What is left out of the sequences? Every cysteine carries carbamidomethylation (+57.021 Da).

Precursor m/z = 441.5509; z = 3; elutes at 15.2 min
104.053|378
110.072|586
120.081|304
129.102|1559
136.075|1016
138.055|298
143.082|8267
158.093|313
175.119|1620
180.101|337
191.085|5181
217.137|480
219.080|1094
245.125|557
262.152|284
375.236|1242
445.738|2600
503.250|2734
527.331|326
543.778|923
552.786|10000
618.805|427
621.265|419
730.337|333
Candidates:
1. SMVDRETEISR [secure]
Modifications: none
Matched intensity: 65%
Bonds covered: 6 of 10
Protein match: Phosphoenolpyruvate carboxylase (ppc, Q9A871)
Fragment annotation: 175.119 y1, 262.152 y2, 375.236 y3, 445.738 y7^2, 503.250 y8^2, 552.786 y9^2, 219.080 b2, 158.093 y1-NH3, 245.125 y2-NH3, 543.778 y9-H2O^2, 191.085 a2, 104.053 Imm-M

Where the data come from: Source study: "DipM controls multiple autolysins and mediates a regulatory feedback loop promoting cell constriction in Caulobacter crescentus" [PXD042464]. Taxonomy: Caulobacter vibrioides. Recorded for this sample: strain: NA1000 derivative; material: cells; extract: anti-FLAG co-immunoprecipitation after formaldehyde crosslinking. Enzyme used for proteolysis: trypsin. Acquisition: HCD on Q Exactive Plus.